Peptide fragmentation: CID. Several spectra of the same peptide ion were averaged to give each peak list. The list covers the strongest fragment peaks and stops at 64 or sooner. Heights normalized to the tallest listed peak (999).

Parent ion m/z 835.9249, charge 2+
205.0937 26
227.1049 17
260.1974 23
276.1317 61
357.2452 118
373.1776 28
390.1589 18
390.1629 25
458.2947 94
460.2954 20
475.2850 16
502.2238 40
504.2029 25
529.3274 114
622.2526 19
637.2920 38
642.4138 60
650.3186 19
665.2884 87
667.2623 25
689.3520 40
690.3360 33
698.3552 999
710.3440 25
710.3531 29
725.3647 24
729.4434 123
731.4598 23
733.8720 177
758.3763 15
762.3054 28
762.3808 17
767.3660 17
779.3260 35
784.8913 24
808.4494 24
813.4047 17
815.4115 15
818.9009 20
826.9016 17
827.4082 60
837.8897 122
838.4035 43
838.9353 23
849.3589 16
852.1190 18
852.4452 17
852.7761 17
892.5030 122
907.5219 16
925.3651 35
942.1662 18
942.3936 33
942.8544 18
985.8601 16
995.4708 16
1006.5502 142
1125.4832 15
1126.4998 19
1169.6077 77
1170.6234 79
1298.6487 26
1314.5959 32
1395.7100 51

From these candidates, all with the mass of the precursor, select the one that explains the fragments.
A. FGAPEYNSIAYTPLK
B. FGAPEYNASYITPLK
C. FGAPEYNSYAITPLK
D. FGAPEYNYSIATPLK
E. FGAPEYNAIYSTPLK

Choice D (FGAPEYNYSIATPLK). Ion matches (b and y): 18 for A, 18 for B, 19 for C, 22 for D and 19 for E.

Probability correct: 0.99
Matched peaks:
* 205.0937 = b2
* 227.1049 = internal-PE
* 260.1974 = y2
* 276.1317 = b3
* 357.2452 = y3
* 373.1776 = b4
* 390.1629 = internal-PEY
* 458.2947 = y4
* 502.2238 = b5
* 504.2029 = internal-PEYN
* 529.3274 = y5
* 637.2920 = a6
* 642.4138 = y6
* 665.2884 = b6
* 667.2623 = internal-PEYNY
* 689.3520 = y12-18(2+)
* 698.3552 = y12(2+)
* 725.3647 = y13-17(2+)
* 729.4434 = y7
* 733.8720 = y13(2+)
* 762.3054 = b7-17
* 762.3808 = y14(2+)
* 779.3260 = b7
* 826.9016 = precursor-18(2+)
* 827.4082 = precursor-17(2+)
* 892.5030 = y8
* 925.3651 = b8-17
* 942.3936 = b8
* 1006.5502 = y9
* 1125.4832 = b10-17
* 1126.4998 = b10-17 isotope
* 1169.6077 = y10
* 1170.6234 = y10 isotope
* 1298.6487 = y11
* 1314.5959 = b12
* 1395.7100 = y12